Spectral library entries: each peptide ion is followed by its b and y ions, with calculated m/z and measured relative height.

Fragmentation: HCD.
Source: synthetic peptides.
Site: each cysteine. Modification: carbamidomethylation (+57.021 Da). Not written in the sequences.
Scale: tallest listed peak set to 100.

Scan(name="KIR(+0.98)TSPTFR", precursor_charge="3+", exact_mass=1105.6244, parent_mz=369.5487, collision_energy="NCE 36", m_z=np.array([175.119, 242.186, 260.648, 322.187, 399.271, 423.235, 500.319, 520.288, 607.320, 708.367]), rel=np.array([93.99, 9.00, 20.00, 52.00, 4.00, 100.00, 2.00, 98.00, 6.00, 2.00]), ion=["y1", "b2", "y4^2+", "y2", "b3", "y3", "b4", "y4", "y5", "y6"])

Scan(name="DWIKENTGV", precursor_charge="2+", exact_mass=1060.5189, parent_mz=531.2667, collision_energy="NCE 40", m_z=np.array([118.086, 175.108, 276.155, 302.114, 390.198, 415.198, 519.241, 647.336, 672.335, 760.420, 786.378]), rel=np.array([35.01, 37.01, 9.00, 100.00, 4.00, 8.00, 2.00, 27.00, 6.00, 18.99, 6.00]), ion=["y1", "y2", "y3", "b2", "y4", "b3", "y5", "y6", "b5", "y7", "b6"])

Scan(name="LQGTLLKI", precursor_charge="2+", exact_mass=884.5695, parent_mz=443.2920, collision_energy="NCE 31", m_z=np.array([132.102, 242.150, 260.197, 299.171, 373.281, 377.745, 400.219, 486.365, 513.303, 587.413, 644.434, 754.482, 772.493]), rel=np.array([33.33, 56.25, 100.00, 5.21, 33.33, 23.96, 10.42, 8.33, 9.38, 7.29, 80.22, 23.96, 31.25]), ion=["y1", "b2", "y2", "b3", "y3", "b7^2+", "b4", "y4", "b5", "y5", "y6", "b7", "y7"])

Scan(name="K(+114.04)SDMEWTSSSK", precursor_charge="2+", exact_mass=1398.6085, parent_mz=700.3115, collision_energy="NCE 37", m_z=np.array([147.113, 234.145, 321.177, 408.209, 509.257, 695.336, 824.378, 955.419, 1070.446, 1157.478]), rel=np.array([100.00, 41.99, 34.01, 48.00, 64.01, 54.00, 26.00, 24.00, 36.01, 47.00]), ion=["y1", "y2", "y3", "y4", "y5", "y6", "y7", "y8", "y9", "y10"])

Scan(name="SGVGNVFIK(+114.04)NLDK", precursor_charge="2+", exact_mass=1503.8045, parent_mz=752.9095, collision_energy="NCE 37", m_z=np.array([145.061, 147.113, 244.129, 262.140, 301.151, 375.224, 415.194, 489.267, 514.262, 731.405, 844.489, 991.557, 1090.625, 1204.668, 1261.690]), rel=np.array([14.00, 29.00, 31.01, 32.01, 11.00, 17.00, 17.00, 77.00, 23.00, 100.00, 56.01, 98.00, 26.00, 11.00, 17.00]), ion=["b2", "y1", "b3", "y2", "b4", "y3", "b5", "y4", "b6", "y5", "y6", "y7", "y8", "y9", "y10"])

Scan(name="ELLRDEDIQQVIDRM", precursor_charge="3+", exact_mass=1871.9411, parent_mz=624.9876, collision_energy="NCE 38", m_z=np.array([150.058, 243.134, 306.159, 421.186, 512.319, 534.270, 627.346, 633.339, 756.389, 761.397, 815.914, 871.416, 889.456, 984.500, 1002.540, 1112.558, 1240.617]), rel=np.array([2.00, 3.00, 26.00, 18.99, 1.00, 52.98, 3.00, 38.99, 5.00, 35.01, 2.00, 100.00, 7.00, 20.00, 1.00, 12.00, 3.00]), ion=["y1", "b2", "y2", "y3", "b4", "y4", "b5", "y5", "b6", "y6", "y13^2+", "b7", "y7", "b8", "y8", "b9", "b10"])

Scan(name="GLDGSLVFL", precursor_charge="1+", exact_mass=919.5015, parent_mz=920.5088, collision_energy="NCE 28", m_z=np.array([171.113, 279.170, 286.140, 343.161, 378.239, 430.193, 491.323, 543.277, 642.346, 789.414]), rel=np.array([6.45, 33.33, 16.13, 23.66, 6.45, 59.13, 5.38, 100.00, 84.96, 25.81]), ion=["b2", "y2", "b3", "b4", "y3", "b5", "y4", "b6", "b7", "b8"])

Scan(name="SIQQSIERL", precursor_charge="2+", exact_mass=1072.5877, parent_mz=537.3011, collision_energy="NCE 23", m_z=np.array([132.102, 201.123, 288.203, 329.182, 417.246, 437.243, 457.241, 471.754, 493.785, 530.330, 544.273, 617.362, 657.357, 745.420, 786.399, 873.479, 942.500]), rel=np.array([2.00, 37.01, 13.00, 30.00, 25.00, 100.00, 10.00, 23.00, 5.00, 18.01, 7.00, 50.00, 1.00, 68.99, 2.00, 74.02, 2.00]), ion=["y1", "b2", "y2", "b3", "y3", "y7^2+", "b4", "b8^2+", "y8^2+", "y4", "b5", "y5", "b6", "y6", "b7", "y7", "b8"])